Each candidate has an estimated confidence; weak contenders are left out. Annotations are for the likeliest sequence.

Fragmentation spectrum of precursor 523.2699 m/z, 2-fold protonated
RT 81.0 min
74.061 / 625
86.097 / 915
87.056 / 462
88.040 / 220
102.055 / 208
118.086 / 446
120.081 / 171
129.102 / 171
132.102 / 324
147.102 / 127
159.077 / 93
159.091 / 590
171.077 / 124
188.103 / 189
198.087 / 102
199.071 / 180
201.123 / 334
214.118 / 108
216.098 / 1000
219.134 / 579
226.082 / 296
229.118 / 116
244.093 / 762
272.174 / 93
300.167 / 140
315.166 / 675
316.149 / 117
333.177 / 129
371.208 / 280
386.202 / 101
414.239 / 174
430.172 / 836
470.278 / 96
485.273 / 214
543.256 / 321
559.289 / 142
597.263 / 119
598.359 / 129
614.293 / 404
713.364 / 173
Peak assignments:
118.086  y1
219.134  y2
333.177  y3
244.093  b2
430.172  b3
543.256  b4
614.293  b5
713.364  b6
201.123  y2-H2O
315.166  y3-H2O
316.149  y3-NH3
414.239  y4-H2O
485.273  y5-H2O
598.359  y6-H2O
226.082  b2-H2O
597.263  b5-NH3
87.056  a1
216.098  a2
214.118  int. VN
371.208  int. WIA
386.202  int. AVNT
470.278  int. WIAV
74.061  Imm-T
86.097  Imm-L/I
102.055  Imm-E
159.091  Imm-W
Candidate peptides:
1) NEWIAVNTV [firm, 99%]
PTMs: none
Error: +1.2 ppm
Matched intensity: 82%
Bond coverage: 7 of 8
Protein's organism: Homo sapiens
Observed mass: 1044.525 Da
Residues whose order the peaks leave open: N1-E2

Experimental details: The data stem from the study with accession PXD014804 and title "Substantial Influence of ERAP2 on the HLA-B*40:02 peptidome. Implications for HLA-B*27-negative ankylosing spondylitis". The sample originates from Homo sapiens. Sample conditions: strain: HMy2.C1R transfected with HLA-B*40:02; material: B lymphoblastoid cells; extract: HLA class I-bound peptides (W6/32 immunoaffinity, acid elution). These are peptides measured without any protease digest. MS instrument: Q Exactive | fragmentation: HCD.